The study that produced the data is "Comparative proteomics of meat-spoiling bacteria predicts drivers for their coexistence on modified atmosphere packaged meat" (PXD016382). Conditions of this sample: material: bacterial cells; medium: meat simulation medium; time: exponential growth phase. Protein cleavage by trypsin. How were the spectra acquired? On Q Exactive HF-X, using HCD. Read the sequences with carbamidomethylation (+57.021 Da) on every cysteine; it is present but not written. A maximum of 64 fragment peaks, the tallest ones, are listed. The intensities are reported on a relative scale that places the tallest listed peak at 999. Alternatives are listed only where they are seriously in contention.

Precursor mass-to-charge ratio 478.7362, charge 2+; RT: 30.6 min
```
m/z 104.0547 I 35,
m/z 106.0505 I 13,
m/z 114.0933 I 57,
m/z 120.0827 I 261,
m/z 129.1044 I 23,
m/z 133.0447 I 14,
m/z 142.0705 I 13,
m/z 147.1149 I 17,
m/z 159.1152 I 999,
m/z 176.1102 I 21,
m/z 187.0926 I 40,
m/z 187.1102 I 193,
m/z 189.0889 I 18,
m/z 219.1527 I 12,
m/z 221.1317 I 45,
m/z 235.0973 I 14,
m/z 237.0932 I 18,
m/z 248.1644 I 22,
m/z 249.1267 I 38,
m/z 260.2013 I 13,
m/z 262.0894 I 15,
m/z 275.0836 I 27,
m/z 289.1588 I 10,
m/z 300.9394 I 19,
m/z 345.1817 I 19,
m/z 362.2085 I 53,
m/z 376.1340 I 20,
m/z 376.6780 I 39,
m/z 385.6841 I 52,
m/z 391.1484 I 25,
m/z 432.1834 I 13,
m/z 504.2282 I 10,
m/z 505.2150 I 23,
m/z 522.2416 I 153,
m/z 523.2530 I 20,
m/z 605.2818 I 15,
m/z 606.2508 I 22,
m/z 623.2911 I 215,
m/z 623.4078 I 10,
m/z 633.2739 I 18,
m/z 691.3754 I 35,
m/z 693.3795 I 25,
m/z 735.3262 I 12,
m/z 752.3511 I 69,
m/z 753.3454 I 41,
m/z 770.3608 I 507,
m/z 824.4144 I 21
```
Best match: SVFTCNTK
Certainty: 99%
Competing matches: none
Calculated mass: 955.4433 Da; Explained intensity: 84%; Measured neutral mass: 955.458 Da; Residues whose order the peaks leave open: S1-V2
Interpreted peaks: Imm-F 120.0827 | y1-H2O 129.1044 | Imm-C(cam) 133.0447 | y1 147.1149 | a2 159.1152 | b2 187.1102 | internal FT-CO 221.1317 | y2 248.1644 | internal FT 249.1267 | internal TC 262.0894 | internal CN 275.0836 | y3-NH3 345.1817 | y3 362.2085 | internal TCN 376.1340 | y6-H2O^2 376.6780 | y6^2 385.6841 | y4-H2O 504.2282 | y4-NH3 505.2150 | y4 522.2416 | y5-H2O 605.2818 | y5 623.2911 | y6-H2O 752.3511 | y6 770.3608